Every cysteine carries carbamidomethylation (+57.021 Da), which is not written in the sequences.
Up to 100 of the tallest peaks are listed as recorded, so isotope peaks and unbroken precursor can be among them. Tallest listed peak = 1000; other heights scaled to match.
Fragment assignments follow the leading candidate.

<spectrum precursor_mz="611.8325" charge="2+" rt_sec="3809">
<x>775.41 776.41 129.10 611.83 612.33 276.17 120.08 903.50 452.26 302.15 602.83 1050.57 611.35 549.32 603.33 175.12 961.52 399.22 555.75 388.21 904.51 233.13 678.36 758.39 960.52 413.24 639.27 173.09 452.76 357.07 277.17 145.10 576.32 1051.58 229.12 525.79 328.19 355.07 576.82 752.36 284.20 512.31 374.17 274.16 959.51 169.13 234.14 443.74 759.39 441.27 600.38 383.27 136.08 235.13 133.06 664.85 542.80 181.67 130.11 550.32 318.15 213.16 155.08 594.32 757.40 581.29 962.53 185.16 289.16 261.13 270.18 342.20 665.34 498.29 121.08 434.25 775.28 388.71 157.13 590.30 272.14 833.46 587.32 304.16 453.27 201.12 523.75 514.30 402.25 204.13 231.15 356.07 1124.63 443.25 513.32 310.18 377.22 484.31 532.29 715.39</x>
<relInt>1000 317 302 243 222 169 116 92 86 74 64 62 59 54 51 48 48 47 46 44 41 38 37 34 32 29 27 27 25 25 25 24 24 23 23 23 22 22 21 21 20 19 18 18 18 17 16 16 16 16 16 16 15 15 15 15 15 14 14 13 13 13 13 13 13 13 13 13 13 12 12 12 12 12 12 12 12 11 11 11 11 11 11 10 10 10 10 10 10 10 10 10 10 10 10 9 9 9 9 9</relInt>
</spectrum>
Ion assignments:
y1 175.12
y2 289.16
y3 402.25
y4 549.32
y5 678.36
y6 775.41
y6²⁺ 388.21
y7 903.50
y7²⁺ 452.26
y8 1050.57
y8²⁺ 525.79
y9²⁺ 576.32
b2 173.09
y2-NH3 272.14
y4-NH3 532.29
y6-H2O 757.40
y6-NH3 758.39
y7-H2O²⁺ 443.25
y7-NH3²⁺ 443.74
b2-H2O 155.08
b3-H2O 302.15
a2 145.10
prec-H2O²⁺ 602.83
prec²⁺ 611.83
internal FK 276.17
internal PEF 374.17
internal TFK 377.22
Imm-F 120.08
Imm-F isotope 121.08
internal FK isotope 277.17
y6²⁺ isotope 388.71
y7²⁺ isotope 452.76
y4 isotope 550.32
y9²⁺ isotope 576.82
prec-H2O²⁺ isotope 603.33
prec²⁺ isotope 612.33
y6-NH3 isotope 759.39
y6 isotope 776.41
y7 isotope 904.51
y8 isotope 1051.58
Best match: ATFKPEFINR
Estimated confidence: almost certain, 99%
Monoisotopic mass: 1221.6506 Da; Cleavages seen: 9 of 9; Protein: Chaperone protein ClpB (clpB, P9WPD1); Position in protein: 737-746; Order not fixed by the main ion series: none

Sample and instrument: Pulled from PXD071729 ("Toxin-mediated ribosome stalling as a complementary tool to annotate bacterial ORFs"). Taxonomy: Mycobacterium tuberculosis H37Rv. Peptides were produced with trypsin as the protease. MS used: Orbitrap Eclipse.